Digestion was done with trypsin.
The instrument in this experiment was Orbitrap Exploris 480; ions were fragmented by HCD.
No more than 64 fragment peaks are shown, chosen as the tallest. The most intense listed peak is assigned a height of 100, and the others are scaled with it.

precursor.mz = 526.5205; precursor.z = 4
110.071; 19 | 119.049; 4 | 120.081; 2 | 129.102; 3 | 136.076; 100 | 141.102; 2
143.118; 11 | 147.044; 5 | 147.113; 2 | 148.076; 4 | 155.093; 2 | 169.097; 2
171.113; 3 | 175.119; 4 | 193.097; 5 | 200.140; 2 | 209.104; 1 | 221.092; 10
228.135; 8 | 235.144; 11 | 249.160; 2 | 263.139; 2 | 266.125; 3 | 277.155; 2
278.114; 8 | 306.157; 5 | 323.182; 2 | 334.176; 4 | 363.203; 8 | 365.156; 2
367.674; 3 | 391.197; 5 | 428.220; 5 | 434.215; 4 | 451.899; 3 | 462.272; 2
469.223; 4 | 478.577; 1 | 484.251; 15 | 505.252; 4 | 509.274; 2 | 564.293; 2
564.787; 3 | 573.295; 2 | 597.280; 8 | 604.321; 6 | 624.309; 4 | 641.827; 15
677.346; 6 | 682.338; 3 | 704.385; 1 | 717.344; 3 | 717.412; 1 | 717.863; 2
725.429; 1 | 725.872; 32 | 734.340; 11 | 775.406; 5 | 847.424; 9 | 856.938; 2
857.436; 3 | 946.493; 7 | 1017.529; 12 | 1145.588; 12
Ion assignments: 175.119 y1 | 306.157 y2 | 469.223 y3 | 597.280 y4 | 734.340 y5 | 367.674 y5(2+) | 847.424 y6 | 946.493 y7 | 1017.529 y8 | 509.274 y8(2+) | 1145.588 y9 | 573.295 y9(2+) | 641.827 y10(2+) | 428.220 y10(3+) | 677.346 y11(2+) | 451.899 y11(3+) | 725.872 y12(2+) | 484.251 y12(3+) | 775.406 y13(2+) | 856.938 y14(2+) | 221.092 b2 | 278.114 b3 | 391.197 b4 | 564.787 y9-17(2+) | 193.097 a2 | 363.203 a4 | 141.102 int. PA-28 | 143.118 int. GI-28 | 169.097 int. PA | 171.113 int. GI | 209.104 int. AH | 228.135 int. GGI | 235.144 int. YV-28 | 249.160 int. IY-28 | 263.139 int. YV | 266.125 int. HQ | 277.155 int. IY | 334.176 int. GIY | 434.215 int. PAHQ | 505.252 int. PAHQA | 604.321 int. PAHQAV | 110.071 imm(H) | 136.076 imm(Y) | 857.436 y14(2+) iso1
Candidate peptides:
  YGGIYVPAHQAVIHQYMR (confident, 99%)
Molecular formula: C97H143N27O24S
Precursor error: +0.4 ppm
Explained intensity: 89%
Bond coverage: 16 of 17
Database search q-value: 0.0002
Measured neutral mass: 2102.053 Da
Residues the ladder does not order: Y1-G2